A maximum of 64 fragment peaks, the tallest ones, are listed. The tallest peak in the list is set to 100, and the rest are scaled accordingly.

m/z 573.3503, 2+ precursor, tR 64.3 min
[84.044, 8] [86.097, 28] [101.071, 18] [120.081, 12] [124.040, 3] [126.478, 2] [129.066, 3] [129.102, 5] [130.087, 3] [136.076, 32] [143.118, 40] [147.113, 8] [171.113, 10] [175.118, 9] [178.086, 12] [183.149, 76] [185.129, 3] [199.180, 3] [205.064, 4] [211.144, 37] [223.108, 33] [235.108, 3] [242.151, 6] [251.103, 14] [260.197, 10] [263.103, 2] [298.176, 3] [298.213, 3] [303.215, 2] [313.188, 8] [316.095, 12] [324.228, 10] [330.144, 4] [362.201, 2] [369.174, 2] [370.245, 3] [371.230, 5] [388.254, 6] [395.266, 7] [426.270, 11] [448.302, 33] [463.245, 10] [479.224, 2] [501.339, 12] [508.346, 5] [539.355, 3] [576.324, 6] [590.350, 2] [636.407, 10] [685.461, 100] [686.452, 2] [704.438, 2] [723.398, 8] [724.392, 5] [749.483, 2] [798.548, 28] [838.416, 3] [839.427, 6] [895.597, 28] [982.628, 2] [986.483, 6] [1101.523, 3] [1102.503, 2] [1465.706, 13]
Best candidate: YSPILALQIK (99%)
Elemental formula: C55H92N12O14 | Precursor error: +0.4 ppm | Intensity explained: 74% | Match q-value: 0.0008 | Source protein: Uncharacterized protein (SMACR_07351, A0A8S8ZNR5) | Protein's organism: Sordaria macrospora | Observed mass: 1144.686 Da | Specificity: one end was not made by the enzyme
Peak labels: 685.461 [y6], 183.149 [internal-PI-CO], 211.144 [internal-PI], 448.302 [y8++], 223.108 [a2], 136.076 [imm Y], 895.597 [y8], 86.097 [imm L/I], 798.548 [y7], 101.071 [imm Q], 251.103 [b2], 501.339 [y4], 426.270 [internal-LALQ], 636.407 [internal-PILALQ], 324.228 [internal-PIL], 260.197 [y2], 84.044 [imm Q-NH3], 147.113 [y1], 313.188 [internal-ALQ], 395.266 [internal-PILA], 388.254 [y3], 242.151 [internal-LQ], 508.346 [internal-PILAL], 129.102 [y1-H2O], 371.230 [y3-NH3], 330.144 [b3-H2O], 298.176 [internal-SPI], 298.213 [internal-ILA], 370.245 [y3-H2O], 185.129 [internal-LA], 130.087 [y1-NH3], 982.628 [y9]

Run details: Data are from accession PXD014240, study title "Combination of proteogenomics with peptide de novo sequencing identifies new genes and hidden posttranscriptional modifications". Organism of origin: Sordaria macrospora. Conditions of this sample: strain: R19027 (wild type); genotype: wild type; genome: PRJNA391581; material: mycelium; time: 7 days; medium: BMM liquid medium; method: trypsin digestion, pH 8. Cleavage enzyme: trypsin.